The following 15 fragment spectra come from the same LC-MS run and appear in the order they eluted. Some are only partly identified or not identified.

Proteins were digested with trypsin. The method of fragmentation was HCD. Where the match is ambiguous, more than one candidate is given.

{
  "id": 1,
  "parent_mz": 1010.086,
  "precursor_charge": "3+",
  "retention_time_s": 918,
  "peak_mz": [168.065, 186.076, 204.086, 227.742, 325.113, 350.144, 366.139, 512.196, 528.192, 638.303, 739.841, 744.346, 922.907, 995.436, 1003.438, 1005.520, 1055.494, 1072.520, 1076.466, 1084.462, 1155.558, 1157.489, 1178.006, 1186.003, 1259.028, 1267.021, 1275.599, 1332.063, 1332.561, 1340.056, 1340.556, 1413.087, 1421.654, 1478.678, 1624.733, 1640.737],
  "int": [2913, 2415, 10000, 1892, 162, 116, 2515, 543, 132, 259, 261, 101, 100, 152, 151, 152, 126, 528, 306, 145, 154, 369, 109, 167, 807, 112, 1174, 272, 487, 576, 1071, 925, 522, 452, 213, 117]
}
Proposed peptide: not identified
Neutral mass: 3027.236 Da

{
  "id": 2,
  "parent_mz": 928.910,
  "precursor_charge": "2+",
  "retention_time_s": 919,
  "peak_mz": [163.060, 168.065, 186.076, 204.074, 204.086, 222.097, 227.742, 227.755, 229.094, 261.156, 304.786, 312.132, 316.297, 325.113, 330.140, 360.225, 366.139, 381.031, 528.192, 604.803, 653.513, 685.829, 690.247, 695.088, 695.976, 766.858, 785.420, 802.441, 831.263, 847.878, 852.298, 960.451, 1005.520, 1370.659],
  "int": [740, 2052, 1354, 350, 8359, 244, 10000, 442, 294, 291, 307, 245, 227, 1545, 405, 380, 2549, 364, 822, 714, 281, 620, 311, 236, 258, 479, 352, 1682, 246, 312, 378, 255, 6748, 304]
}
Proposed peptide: N[Glycan:HexNAc2Hex4]NTIVNK
Certainty: highly likely
Elemental formula: C73H125N13O42
Neutral mass: 1855.805 Da
Ions assigned: y_2 261.156, y_3 360.225, b_2 229.094, b_3 330.140, b_3-H2O 312.132, HexNAc-2H2O 168.065, HexNAc-H2O 186.076, HexNAc 204.086, HexHexNAc 366.139, Hex2HexNAc 528.192, Y2++ 604.803, Y3++ 685.829, Y4++ 766.858, Y0 802.441, Y5++ 847.878, Y1 1005.520, Y3 1370.659

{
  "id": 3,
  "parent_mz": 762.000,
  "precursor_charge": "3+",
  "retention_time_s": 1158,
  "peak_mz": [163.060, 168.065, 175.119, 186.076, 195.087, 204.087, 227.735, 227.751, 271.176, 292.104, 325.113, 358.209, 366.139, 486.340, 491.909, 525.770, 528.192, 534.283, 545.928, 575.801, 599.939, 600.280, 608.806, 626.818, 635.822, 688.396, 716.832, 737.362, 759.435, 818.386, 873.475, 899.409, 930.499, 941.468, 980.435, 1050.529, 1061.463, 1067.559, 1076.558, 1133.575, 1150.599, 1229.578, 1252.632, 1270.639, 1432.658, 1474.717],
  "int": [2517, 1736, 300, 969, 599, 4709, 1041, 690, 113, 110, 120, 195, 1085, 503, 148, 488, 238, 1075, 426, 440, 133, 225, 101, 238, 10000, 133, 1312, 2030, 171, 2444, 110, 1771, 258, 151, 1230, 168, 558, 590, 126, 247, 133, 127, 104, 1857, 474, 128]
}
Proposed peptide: HGN[Glycan:HexNAc2Hex5]ASDVVLR
Certainty: highly likely
Elemental formula: C90H150N18O50
Neutral mass: 2282.978 Da
Ions assigned: y_1 175.119, y_4 486.340, y_6 688.396, y_7 759.435, y_8 873.475, y_9 930.499, b_2 195.087, y_2-NH3 271.176, b_3-NH3 292.104, HexNAc-2H2O 168.065, HexNAc-H2O 186.076, HexNAc 204.087, HexHexNAc 366.139, Y2+++ 491.909, Hex2HexNAc 528.192, Y0++ 534.283, Y3+++ 545.928, Y1++ 635.822, Y2++ 737.362, Y3++ 818.386, Y4++ 899.409, Y5++ 980.435, Y0 1067.559, Y1 1270.639

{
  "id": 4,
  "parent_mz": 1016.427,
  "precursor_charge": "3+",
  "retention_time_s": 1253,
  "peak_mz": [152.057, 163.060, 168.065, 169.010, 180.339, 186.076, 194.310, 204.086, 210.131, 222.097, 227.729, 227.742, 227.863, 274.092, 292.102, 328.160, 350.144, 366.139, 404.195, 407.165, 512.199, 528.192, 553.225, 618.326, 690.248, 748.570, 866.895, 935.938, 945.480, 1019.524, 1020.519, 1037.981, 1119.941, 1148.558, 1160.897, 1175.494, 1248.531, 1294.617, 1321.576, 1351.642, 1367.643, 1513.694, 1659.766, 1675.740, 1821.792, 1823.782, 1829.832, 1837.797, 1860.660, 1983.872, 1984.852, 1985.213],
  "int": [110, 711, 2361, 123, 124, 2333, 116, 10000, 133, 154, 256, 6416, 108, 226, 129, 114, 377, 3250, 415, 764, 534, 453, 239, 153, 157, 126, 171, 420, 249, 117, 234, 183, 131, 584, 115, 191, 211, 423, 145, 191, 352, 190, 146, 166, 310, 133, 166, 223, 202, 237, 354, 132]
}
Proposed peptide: GGN[Glycan:HexNAc5Hex4Fuc1NeuAc1]VTLPC[Carbamidomethyl]K via the M+1 peak
Certainty: highly likely
Elemental formula: C120H200N18O70S
Neutral mass: 3046.259 Da (M+1 peak)
Ions assigned: y_3 404.195, y_5 618.326, b_4 328.160, HexNAc-2H2O 168.065, HexNAc-H2O 186.076, HexNAc 204.086, NeuAc-H2O 274.092, NeuAc 292.102, HexHexNAc 366.139, HexHexNAcFuc 512.199, Hex2HexNAc 528.192, Y0 945.480, Y1 1148.558, Y1+Fuc 1294.617, Y2 1351.642, Y3 1513.694, Y4 1675.740, Y5 1837.797

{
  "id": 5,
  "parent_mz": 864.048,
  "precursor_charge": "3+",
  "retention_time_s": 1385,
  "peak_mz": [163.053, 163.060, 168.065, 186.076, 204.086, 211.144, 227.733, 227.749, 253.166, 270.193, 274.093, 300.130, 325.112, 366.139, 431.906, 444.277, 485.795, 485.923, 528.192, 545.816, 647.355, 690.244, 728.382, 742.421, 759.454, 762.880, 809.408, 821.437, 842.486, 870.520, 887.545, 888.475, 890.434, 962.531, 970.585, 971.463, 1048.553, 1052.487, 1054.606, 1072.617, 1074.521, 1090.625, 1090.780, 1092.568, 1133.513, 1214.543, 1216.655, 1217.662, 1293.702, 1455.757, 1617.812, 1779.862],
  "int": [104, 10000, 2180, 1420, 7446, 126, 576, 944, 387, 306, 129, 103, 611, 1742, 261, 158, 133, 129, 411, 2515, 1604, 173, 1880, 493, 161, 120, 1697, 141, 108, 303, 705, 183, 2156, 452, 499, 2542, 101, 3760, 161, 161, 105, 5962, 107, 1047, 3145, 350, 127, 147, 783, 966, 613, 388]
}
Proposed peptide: unknown
Neutral mass: 2589.122 Da

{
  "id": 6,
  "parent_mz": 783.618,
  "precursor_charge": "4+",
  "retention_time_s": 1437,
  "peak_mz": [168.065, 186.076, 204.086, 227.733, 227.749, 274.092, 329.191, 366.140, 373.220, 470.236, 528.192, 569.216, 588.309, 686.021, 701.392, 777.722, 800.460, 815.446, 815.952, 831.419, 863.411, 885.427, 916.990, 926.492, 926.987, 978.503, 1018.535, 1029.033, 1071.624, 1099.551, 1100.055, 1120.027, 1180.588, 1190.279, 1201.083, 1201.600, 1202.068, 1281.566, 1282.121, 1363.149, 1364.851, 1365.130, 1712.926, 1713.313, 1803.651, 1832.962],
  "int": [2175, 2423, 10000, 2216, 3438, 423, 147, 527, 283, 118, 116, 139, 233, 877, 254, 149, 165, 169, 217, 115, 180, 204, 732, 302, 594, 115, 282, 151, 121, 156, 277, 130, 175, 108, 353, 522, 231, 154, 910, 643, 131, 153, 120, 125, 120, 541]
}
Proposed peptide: GKAN[Glycan:HexNAc5Hex3]STGTLVITNPTR
Certainty: highly likely
Elemental formula: C126H215N27O64
Neutral mass: 3130.443 Da
Ions assigned: y_3 373.220, y_5 588.309, y_6 701.392, y_7 800.460, y_4-NH3 470.236, HexNAc-2H2O 168.065, HexNAc-H2O 186.076, HexNAc 204.086, HexHexNAc 366.140, Hex2HexNAc 528.192, Y0++ 815.446, Y1++ 916.990, Y2++ 1018.535, Y3++ 1099.551, Y4++ 1180.588, Y1 1832.962, Y0++ 13C 815.952, Y3++ 13C 1100.055

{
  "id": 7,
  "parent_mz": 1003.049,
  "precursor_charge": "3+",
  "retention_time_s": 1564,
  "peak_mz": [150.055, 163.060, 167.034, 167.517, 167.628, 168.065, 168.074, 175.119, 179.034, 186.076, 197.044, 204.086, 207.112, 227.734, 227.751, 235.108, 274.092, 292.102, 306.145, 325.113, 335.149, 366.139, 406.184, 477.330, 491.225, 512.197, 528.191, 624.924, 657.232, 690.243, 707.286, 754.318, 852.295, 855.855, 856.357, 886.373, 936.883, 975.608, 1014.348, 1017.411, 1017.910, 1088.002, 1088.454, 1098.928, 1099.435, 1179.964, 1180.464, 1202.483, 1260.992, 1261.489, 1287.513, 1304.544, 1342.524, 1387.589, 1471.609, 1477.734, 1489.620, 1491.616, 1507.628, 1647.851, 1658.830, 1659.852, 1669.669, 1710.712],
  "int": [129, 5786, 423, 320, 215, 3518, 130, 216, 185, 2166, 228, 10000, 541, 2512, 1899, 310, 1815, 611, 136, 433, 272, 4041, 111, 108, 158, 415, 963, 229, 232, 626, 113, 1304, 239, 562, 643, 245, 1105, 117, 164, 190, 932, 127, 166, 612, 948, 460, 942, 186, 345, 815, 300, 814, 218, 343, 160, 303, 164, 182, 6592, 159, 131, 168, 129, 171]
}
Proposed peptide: SFANAM[Oxidation]YNAC[Carbamidomethyl]R, glycosylated (about 1687 Da of glycan, composition uncertain)
Certainty: highly likely
Neutral mass: 3006.125 Da
Ions assigned: y_1 175.119, y_2 335.149, y_3 406.184, b_2 235.108, b_3 306.145, b_5 491.225, a_2 207.112, HexNAc-2H2O 168.065, HexNAc-H2O 186.076, HexNAc 204.086, HexHexNAc 366.139, HexHexNAcFuc 512.197, Hex2HexNAc 528.191, Y2+Fuc+++ 624.924, Y2+Fuc++ 936.883, Y1+Fuc 1669.669

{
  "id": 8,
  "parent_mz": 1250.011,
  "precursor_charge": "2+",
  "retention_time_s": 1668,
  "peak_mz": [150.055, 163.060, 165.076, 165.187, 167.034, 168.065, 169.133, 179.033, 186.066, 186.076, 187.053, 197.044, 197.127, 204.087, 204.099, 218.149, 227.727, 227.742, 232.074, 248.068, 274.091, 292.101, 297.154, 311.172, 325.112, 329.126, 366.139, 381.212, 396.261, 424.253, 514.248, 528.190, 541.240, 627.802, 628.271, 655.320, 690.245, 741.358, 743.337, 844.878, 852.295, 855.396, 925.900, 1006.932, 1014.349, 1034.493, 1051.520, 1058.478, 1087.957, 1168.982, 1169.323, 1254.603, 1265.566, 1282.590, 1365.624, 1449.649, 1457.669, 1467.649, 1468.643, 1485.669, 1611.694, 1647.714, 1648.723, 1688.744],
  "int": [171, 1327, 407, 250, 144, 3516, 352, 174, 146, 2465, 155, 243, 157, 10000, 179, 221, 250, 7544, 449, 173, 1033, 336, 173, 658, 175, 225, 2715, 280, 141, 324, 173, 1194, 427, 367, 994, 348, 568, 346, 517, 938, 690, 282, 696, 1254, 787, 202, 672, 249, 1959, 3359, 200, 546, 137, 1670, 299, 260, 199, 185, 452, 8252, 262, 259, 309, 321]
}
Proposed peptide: C[Carbamidomethyl]APVNISC[Carbamidomethyl]YAK, glycosylated (about 1216 Da of glycan, composition uncertain)
Certainty: highly likely
Neutral mass: 2498.007 Da
Ions assigned: y_2 218.149, y_3 381.212, y_4 541.240, y_5 628.271, y_6 741.358, y_7 855.396, y_9 1051.520, b_2 232.074, b_3 329.126, b_6 655.320, y_9-NH3 1034.493, HexNAc-2H2O 168.065, HexNAc-H2O 186.076, HexNAc 204.087, HexHexNAc 366.139, Hex2HexNAc 528.190, Y1++ 743.337, Y2++ 844.878, Y3++ 925.900, Y4++ 1006.932, Y5++ 1087.957, Y0 1282.590, Y1 1485.669, Y2 1688.744, PV-CO internal 169.133, PV internal 197.127, SC[Carbamidomethyl] internal 248.068, PVN internal 311.172, PVNI internal 424.253

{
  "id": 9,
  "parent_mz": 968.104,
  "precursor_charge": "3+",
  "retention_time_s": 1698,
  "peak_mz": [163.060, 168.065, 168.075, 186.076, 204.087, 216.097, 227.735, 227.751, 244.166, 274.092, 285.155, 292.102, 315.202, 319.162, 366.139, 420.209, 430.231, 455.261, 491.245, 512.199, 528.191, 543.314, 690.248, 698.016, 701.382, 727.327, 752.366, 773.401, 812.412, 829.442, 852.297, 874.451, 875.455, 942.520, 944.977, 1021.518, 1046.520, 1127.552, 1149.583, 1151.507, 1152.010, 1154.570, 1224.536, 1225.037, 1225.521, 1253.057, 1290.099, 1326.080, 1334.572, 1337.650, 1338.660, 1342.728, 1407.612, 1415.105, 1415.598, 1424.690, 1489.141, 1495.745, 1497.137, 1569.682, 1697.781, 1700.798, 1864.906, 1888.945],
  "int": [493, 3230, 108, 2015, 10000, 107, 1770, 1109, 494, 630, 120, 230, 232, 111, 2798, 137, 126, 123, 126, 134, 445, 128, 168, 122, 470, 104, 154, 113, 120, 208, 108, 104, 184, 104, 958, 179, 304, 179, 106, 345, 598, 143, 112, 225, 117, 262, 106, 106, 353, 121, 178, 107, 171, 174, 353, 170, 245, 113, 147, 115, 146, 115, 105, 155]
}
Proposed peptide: no peptide assigned
Neutral mass: 2901.290 Da

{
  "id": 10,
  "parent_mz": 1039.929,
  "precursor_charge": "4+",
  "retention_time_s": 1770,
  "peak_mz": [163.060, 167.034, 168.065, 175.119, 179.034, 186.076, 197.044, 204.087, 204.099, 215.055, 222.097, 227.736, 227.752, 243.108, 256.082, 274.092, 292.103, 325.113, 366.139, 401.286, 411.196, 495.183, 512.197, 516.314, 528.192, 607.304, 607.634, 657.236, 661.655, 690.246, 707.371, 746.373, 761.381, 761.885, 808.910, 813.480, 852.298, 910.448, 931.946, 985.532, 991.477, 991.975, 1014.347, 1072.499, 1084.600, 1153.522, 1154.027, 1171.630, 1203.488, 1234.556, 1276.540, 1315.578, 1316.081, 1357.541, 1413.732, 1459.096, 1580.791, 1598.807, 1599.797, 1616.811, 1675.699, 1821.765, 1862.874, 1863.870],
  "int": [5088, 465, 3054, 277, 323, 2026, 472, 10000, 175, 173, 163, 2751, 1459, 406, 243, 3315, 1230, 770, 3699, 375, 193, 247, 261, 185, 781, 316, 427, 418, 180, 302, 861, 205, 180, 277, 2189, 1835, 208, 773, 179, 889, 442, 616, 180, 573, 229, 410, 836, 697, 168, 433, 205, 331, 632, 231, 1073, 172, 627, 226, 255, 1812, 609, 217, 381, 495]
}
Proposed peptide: NQSVGDPTVDLIR, glycosylated (about 2741 Da of glycan, composition uncertain), taking the precursor as the M+2 isotope peak
Certainty: highly likely
Neutral mass: 4155.687 Da
Ions assigned: y_1 175.119, y_3 401.286, y_4 516.314, y_7 813.480, y_9 985.532, y_10 1084.600, y_11 1171.630, b_2 243.108, b_4-H2O 411.196, HexNAc-2H2O 168.065, HexNAc-H2O 186.076, HexNAc 204.087, NeuAc-H2O 274.092, NeuAc 292.103, HexHexNAc 366.139, HexHexNAcFuc 512.197, Hex2HexNAc 528.192, Y2+++ 607.304, HexHexNAcNeuAc 657.236, Y0++ 707.371, Y1++ 808.910, Y2++ 910.448, Y3++ 991.477, Y4++ 1072.499, Y5++ 1153.522, Y0 1413.732, Y1 1616.811, Y2+++ 13C 607.634, Y3++ 13C 991.975, Y5++ 13C 1154.027

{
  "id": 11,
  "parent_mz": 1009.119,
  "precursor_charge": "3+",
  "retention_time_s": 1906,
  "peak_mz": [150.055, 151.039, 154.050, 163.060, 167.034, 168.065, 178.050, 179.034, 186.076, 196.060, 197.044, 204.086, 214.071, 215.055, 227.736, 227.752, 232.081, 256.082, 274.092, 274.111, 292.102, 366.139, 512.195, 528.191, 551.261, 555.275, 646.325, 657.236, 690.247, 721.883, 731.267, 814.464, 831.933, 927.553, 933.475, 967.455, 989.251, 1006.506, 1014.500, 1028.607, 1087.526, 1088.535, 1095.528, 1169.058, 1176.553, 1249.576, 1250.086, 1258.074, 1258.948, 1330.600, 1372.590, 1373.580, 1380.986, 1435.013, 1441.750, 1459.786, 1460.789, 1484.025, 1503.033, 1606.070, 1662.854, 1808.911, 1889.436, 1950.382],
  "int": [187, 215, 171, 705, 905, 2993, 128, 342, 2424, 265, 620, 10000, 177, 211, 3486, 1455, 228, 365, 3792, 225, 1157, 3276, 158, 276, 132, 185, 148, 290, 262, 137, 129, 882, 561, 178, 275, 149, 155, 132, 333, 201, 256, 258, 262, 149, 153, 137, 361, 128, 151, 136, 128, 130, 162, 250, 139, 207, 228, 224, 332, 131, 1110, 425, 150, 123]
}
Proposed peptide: VSNMTLPASAEVLK plus an N-glycan near 1566 Da; its composition is open
Certainty: highly likely
Neutral mass: 3024.335 Da
Ions assigned: y_8 814.464, y_9 927.553, y_10 1028.607, b_6 646.325, HexNAc-2H2O 168.065, HexNAc-H2O 186.076, HexNAc 204.086, HexHexNAc 366.139, HexHexNAcFuc 512.195, Hex2HexNAc 528.191, Y1++ 831.933, Y2++ 933.475, Y2+Fuc++ 1006.506, Y3++ 1014.500, Y4++ 1095.528, Y5++ 1176.553, Y0 1459.786, Y1 1662.854, Y1+Fuc 1808.911, PASAEV internal 555.275, Y0 13C 1460.789

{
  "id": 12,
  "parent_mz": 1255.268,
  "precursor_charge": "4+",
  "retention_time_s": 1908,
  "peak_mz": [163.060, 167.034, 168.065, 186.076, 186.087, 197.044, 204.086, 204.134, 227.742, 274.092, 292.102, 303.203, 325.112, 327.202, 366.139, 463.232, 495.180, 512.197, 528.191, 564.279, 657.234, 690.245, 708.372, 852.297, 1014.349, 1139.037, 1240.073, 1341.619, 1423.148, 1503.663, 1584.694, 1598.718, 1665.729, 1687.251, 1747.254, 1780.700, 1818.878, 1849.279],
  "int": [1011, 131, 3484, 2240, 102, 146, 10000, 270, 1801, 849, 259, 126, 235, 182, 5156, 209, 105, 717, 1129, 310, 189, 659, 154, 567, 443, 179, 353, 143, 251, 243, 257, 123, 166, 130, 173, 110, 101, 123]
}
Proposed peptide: no confident match
Neutral mass: 5017.043 Da

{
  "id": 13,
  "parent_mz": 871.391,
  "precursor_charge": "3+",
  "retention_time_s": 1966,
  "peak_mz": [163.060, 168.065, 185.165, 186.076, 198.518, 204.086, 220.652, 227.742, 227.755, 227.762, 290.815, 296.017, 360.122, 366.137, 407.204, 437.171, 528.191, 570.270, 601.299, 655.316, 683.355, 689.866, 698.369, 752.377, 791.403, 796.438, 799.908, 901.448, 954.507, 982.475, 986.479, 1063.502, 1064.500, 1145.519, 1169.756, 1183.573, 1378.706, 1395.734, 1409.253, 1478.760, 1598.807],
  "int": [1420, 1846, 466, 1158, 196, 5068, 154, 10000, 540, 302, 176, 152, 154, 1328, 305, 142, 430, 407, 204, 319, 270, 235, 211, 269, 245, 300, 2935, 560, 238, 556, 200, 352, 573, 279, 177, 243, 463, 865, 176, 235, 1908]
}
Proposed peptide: LVDN[Glycan:HexNAc2Hex5]GTLLYTMR
Certainty: highly likely
Elemental formula: C107H178N18O54S
Neutral mass: 2611.151 Da
Ions assigned: y_3 407.204, y_4 570.270, y_5 683.355, y_6 796.438, y_8 954.507, y_10 1183.573, a_2 185.165, HexNAc-2H2O 168.065, HexNAc-H2O 186.076, HexNAc 204.086, HexHexNAc 366.137, Hex2HexNAc 528.191, Y2+++ 601.299, Y3+++ 655.316, Y0++ 698.369, Y1++ 799.908, Y2++ 901.448, Y3++ 982.475, Y4++ 1063.502, Y0 1395.734, Y1 1598.807

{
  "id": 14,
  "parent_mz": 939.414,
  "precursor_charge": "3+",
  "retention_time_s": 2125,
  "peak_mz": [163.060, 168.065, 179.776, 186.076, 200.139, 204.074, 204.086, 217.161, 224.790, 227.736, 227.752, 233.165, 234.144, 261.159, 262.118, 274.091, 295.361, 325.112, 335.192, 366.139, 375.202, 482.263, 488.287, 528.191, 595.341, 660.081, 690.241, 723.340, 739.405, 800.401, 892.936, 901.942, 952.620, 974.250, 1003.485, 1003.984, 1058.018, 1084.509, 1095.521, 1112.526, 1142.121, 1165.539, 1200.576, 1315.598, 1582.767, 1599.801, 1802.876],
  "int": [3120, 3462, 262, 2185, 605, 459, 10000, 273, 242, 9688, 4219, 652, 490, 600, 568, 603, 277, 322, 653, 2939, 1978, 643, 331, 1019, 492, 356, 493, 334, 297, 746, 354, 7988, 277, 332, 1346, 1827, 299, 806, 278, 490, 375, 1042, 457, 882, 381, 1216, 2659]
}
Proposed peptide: IFNIDSGN[Glycan:HexNAc2Hex5]GSIFTSK
Certainty: highly likely
Elemental formula: C117H186N20O59
Neutral mass: 2815.220 Da
Ions assigned: y_2 234.144, y_3 335.192, y_4 482.263, y_5 595.341, y_7 739.405, y_11 1112.526, b_2 261.159, b_3 375.202, b_4 488.287, a_2 233.165, HexNAc-2H2O 168.065, HexNAc-H2O 186.076, HexNAc 204.086, HexHexNAc 366.139, Hex2HexNAc 528.191, Y3+++ 723.340, Y0++ 800.401, Y1++ 901.942, Y2++ 1003.485, Y3++ 1084.509, Y4++ 1165.539, Y0 1599.801, Y1 1802.876, FN internal 262.118, Y2++ 13C 1003.984

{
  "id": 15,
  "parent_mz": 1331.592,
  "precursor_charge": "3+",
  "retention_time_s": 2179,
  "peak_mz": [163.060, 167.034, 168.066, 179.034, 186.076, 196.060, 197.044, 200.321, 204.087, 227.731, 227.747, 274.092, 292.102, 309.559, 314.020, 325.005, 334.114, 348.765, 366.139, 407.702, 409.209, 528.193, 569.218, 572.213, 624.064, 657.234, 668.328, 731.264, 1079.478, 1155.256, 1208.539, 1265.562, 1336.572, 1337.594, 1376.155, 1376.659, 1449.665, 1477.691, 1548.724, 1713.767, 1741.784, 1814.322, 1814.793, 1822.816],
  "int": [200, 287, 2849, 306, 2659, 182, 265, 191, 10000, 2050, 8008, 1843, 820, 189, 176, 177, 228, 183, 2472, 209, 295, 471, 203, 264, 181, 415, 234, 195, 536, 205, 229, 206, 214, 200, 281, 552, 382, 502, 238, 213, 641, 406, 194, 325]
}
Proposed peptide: ELLSNQSEVVLQEPGDC[Carbamidomethyl]AAVFDK plus an N-glycan near 1445 Da; its composition is open
Certainty: highly likely
Neutral mass: 3991.754 Da
Ions assigned: y_3 409.209, y_10 1079.478, y_11 1208.539, y_12 1336.572, y_13 1449.665, y_14 1548.724, b_6-NH3 668.328, HexNAc-2H2O 168.066, HexNAc-H2O 186.076, HexNAc 204.087, HexHexNAc 366.139, Hex2HexNAc 528.193, Y1++ 1376.155, Y2++ 1477.691, PGDC[Carbamidomethyl]AA internal 572.213, Y1++ 13C 1376.659